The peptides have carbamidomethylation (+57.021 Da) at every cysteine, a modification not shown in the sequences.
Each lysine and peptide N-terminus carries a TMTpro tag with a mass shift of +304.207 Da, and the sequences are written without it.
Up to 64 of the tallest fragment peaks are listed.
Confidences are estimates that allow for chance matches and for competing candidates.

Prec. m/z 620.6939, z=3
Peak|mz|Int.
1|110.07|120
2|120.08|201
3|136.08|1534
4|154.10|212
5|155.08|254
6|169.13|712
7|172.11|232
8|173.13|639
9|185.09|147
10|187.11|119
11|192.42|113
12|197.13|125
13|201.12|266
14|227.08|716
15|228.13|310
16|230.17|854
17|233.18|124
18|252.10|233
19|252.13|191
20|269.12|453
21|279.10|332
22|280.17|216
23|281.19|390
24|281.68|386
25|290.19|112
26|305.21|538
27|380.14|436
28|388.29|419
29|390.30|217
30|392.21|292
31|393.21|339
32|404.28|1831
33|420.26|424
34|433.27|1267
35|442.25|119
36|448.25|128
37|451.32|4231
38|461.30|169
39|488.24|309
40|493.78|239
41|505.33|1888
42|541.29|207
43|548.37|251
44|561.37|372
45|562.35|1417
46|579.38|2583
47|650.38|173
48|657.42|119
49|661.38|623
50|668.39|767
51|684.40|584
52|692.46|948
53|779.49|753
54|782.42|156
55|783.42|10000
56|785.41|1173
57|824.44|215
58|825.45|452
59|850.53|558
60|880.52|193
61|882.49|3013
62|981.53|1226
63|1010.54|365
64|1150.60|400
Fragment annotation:
783.42,b4
451.32,y1
882.49,b5
579.38,y2
505.33,b2
404.28,b1
136.08,imm. Y
562.35,y2-NH3
692.46,y3
668.39,b3
779.49,y4
173.13,internal-SL-CO
850.53,y5
305.21,tag ion
380.14,internal-TYD
1150.60,b8-H2O
281.68,y2-NH3^2
561.37,y2-H2O
1010.54,b6
279.10,internal-YD
228.13,internal-VQ
201.12,internal-SL
650.38,b3-H2O
290.19,y2^2
Best hit: VTYDVQASLQK
Confidence: 0.99
Modifications: only the fixed ones
Explained intensity: 70%
Bonds covered: 10 of 10
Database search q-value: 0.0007
Species: Rattus norvegicus
Neutral mass: 1859.060 Da
Residues the ladder does not order: none

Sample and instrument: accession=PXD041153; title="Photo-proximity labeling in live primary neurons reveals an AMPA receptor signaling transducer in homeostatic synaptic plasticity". Sample species: Rattus norvegicus. Photo-proximity labeling with antibody-conjugated flavin photocatalysts was used in live primary rat neurons to biotinylate and recover proteins near the GluA1 subunit of AMPA receptors. Enriched proteins were quantified by TMT multiplexed proteomics to find interactors, leading to a calcium sensor involved in homeostatic plasticity. Conditions of this sample: material: primary neurons. Protease: trypsin. Recorded on Orbitrap Exploris 480. Fragments with a clear isotope pattern were recalculated as singly charged ions.